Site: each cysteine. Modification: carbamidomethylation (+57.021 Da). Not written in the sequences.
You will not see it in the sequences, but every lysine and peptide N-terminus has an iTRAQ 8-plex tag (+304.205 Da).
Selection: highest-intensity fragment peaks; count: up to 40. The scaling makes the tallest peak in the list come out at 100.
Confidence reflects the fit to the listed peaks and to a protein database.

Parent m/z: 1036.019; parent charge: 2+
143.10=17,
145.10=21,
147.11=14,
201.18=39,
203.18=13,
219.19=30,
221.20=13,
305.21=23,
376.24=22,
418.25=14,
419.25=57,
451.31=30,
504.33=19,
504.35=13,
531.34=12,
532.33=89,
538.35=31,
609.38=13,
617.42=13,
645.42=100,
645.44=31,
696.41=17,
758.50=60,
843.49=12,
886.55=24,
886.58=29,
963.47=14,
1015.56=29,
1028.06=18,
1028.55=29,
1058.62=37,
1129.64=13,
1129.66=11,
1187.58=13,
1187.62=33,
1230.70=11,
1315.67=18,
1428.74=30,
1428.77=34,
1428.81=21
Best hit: AMSNIEASPEGFNMLR
Probability: 0.60
Alternatives: other - 0.40
Neutral mass: 2070.023 Da
Peak annotations: 963.47 = y8 | 376.24 = b1 | 1187.62 = b9-H2O

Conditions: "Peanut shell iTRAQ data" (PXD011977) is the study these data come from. This sample is of Arachis hypogaea origin. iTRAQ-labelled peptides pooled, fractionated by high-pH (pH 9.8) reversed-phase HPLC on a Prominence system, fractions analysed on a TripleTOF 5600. Sample conditions: run type: fraction series; material: shell; extract: high-pH reversed-phase peptide fraction; itraq channels: mixed treatment conditions. Proteins were digested with trypsin. Spectrometer: TripleTOF 5600.